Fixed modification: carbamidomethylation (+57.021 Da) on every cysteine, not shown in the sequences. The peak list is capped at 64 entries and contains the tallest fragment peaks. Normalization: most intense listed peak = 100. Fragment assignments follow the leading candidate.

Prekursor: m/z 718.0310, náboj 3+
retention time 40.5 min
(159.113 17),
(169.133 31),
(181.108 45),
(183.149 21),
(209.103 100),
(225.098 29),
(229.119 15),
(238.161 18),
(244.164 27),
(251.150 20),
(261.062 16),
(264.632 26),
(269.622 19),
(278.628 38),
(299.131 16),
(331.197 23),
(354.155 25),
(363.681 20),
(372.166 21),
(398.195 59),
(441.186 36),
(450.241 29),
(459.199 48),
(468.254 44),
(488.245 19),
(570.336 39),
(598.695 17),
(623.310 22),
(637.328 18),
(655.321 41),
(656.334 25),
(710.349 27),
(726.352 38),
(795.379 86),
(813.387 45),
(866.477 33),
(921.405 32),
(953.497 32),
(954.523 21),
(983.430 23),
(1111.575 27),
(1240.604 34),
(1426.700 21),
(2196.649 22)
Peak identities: 225.098 b_2, 229.119 int. VE, 244.164 y_2, 251.150 int. LH, 269.622 b_5-H2O++, 278.628 b_5++, 331.197 y_3, 354.155 b_3-H2O, 363.681 b_7++, 372.166 b_3, 398.195 b_8-H2O++, 441.186 b_4-H2O, 450.241 y_4-H2O, 459.199 b_4, 468.254 y_4, 655.321 b_6, 726.352 b_7, 795.379 b_8-H2O, 813.387 b_8, 866.477 y_8, 953.497 y_9, 1111.575 y_11, 1240.604 y_12, 1426.700 y_14
Putative peptide: H[Oxidation]AFSPVASVESASGEVLHSPK [more likely than not, 65%]
Neutral mass: 2151.071 Da

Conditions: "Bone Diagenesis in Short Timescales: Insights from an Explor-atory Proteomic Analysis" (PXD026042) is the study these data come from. Biological source: Rattus rattus. Exploratory bottom-up proteomics of rat limb bones to see how post-mortem conditions affect bone protein decay over short forensic timescales. Whole carcasses and excised fleshed limbs were exposed on a plastic surface, and defleshed bones were buried in soil. Samples were retrieved at intervals over 28 weeks, with 0-week controls. Bone decalcified in 10% formic acid; the insoluble pellet was extracted with guanidine hydrochloride, buffer-exchanged, reduced, alkylated, trypsin-digested and C18-desalted; nanoLC-MS/MS on a Q Exactive Plus with a top-10 DDA method. Sample conditions: material: limb bone; extract: acid-insoluble guanidine hydrochloride extract. Digestion of the proteins employed trypsin.